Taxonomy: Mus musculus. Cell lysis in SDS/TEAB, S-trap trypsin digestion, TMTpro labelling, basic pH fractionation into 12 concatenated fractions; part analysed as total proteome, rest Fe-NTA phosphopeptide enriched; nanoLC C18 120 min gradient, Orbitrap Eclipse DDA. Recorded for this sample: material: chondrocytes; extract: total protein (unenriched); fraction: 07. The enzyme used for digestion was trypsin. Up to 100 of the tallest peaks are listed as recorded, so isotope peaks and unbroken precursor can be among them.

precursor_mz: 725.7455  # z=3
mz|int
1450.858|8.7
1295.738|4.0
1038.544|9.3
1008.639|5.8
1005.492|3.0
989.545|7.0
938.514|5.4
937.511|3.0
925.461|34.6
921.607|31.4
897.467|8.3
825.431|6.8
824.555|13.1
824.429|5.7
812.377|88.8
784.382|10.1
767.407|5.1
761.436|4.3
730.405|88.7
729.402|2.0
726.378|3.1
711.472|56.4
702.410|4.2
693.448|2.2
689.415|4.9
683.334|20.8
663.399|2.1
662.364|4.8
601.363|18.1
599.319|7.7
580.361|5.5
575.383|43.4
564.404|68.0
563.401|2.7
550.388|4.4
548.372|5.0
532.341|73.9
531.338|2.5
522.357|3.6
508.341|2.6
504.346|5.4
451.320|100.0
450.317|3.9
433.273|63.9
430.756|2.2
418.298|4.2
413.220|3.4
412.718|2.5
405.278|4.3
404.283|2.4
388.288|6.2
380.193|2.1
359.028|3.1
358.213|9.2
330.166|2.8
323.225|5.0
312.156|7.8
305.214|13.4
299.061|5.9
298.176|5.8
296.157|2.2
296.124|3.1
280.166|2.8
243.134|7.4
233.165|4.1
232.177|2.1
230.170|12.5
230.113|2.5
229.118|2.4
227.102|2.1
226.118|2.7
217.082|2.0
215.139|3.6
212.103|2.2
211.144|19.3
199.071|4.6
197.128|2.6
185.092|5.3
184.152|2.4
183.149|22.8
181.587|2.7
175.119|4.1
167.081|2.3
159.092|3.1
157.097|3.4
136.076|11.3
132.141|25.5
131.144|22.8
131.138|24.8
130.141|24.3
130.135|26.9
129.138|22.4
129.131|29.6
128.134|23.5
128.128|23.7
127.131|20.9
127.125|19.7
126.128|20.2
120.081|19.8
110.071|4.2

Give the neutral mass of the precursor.
Mass (neutral) 2174.215 Da, computed as (m/z − 1.00728) × 3.

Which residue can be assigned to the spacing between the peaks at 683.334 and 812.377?
Gap of 129.043 observed, consistent with residue mass 129.043 for glutamate (E).

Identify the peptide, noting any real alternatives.
* (tmtpro)-QVC(triox)EIIESPLFLK(tmtpro) [high, 90%]

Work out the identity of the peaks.
451.320 is y1 | 564.404 is y2 | 711.472 is y3 | 824.555 is y4 | 921.607 is y5 | 1008.639 is y6 | 433.273 is b1 | 532.341 is b2 | 683.334 is b3 | 812.377 is b4 | 925.461 is b5 | 1038.544 is b6 | 405.278 is a1 | 504.346 is a2 | 784.382 is a4 | 897.467 is a5 | 157.097 is SP-28 internal | 167.081 is SP-18 internal | 183.149 is PL-28 internal | 185.092 is SP internal | 199.071 is ES-18 internal | 211.144 is PL internal | 215.139 is EI-28 internal | 217.082 is ES internal | 243.134 is EI internal | 280.166 is SPL-18 internal | 298.176 is SPL internal | 312.156 is IES-18 internal | 330.166 is IES internal | 358.213 is PLF internal | 120.081 is immonium F | 305.214 is whole tag | 126.128 is tag reporter | 127.125 is tag reporter | 127.131 is tag reporter | 128.128 is tag reporter | 128.134 is tag reporter | 129.131 is tag reporter | 129.138 is tag reporter | 130.135 is tag reporter | 130.141 is tag reporter | 131.138 is tag reporter | 131.144 is tag reporter | 132.141 is tag reporter | 184.152 is PL-28 internal M+1